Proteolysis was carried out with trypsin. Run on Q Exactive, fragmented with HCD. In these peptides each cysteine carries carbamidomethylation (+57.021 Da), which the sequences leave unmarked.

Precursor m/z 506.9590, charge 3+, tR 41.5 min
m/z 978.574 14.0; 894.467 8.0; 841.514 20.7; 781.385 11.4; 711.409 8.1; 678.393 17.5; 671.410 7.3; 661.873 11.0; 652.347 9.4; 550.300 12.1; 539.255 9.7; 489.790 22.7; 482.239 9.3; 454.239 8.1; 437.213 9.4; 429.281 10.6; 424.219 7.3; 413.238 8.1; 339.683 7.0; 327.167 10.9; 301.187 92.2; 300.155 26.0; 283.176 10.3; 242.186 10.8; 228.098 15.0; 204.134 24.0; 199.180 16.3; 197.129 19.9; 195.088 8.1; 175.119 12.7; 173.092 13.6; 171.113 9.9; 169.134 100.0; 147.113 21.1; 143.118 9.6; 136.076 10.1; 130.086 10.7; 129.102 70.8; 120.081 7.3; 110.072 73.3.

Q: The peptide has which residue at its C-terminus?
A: Lysine, written K.

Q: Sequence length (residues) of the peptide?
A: Residues: 15.

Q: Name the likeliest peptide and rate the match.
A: PVGSTVHGIELKPGK
Probability correct: 0.99

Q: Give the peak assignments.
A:
y1: 147.11
y2: 204.13
y3: 301.19
y4: 429.28
y6: 671.41
y8: 841.51
y9: 978.57
y9^2: 489.79
y13^2: 661.87
y14^2: 711.41
b2: 197.13
b7^2: 339.68
y1-H2O: 129.10
y1-NH3: 130.09
y3-H2O: 283.18
b5-H2O: 424.22
a2: 169.13
int GI-CO: 143.12
int GI: 171.11
int HG: 195.09
int LK: 242.19
int GIE: 300.16
int GIEL: 413.24
int HGIE: 437.21
immonium H: 110.07

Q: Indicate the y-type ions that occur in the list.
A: y1, y2, y3, y4, y6, y8, y9, y13 and y14.

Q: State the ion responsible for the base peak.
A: m/z 169.134 represents a2, namely the first 2 residues (PV), charge 1+, minus CO.

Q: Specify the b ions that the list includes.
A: b2 and b7.

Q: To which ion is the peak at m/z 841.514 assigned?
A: The ion y8 gives the peak at m/z 841.514; it corresponds to the last 8 residues (GIELKPGK), charge 1+.